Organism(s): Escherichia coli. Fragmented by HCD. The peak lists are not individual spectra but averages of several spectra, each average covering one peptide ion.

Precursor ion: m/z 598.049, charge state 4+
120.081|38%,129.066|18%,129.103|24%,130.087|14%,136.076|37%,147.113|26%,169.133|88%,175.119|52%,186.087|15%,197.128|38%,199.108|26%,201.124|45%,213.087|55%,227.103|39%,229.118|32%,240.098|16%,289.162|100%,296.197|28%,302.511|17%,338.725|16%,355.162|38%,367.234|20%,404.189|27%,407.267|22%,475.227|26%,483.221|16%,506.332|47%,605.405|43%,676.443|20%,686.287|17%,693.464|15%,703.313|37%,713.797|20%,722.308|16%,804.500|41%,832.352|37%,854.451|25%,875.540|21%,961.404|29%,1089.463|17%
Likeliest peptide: VPLPVVAQAAPEQQEENNADNR
Chance of being right: 0.98
Other possibilities: none
PTMs: none
Calculated mass: 2388.1670 Da
Matched intensity: 70%
Cleavages seen: 16 of 21
Order not fixed by the main ion series: V1-P2, L3-P4, P11-Q13
What each peak is:
289.162: y2
169.133: a2
175.119: y1
506.332: b5
605.405: b6
804.500: b8
227.103: PE internal
355.162: PEQ internal
197.128: b2
832.352: y7
703.313: y6
961.404: y8
296.197: PVV internal
404.189: y3
199.108: PE-CO internal
475.227: y4
407.267: b4
875.540: b9
367.234: PVVA internal
676.443: b7
713.797: y12-NH3 2+
1089.463: y9
686.287: y6-NH3
483.221: PEQQ internal
722.308: y12 2+
186.087: NA internal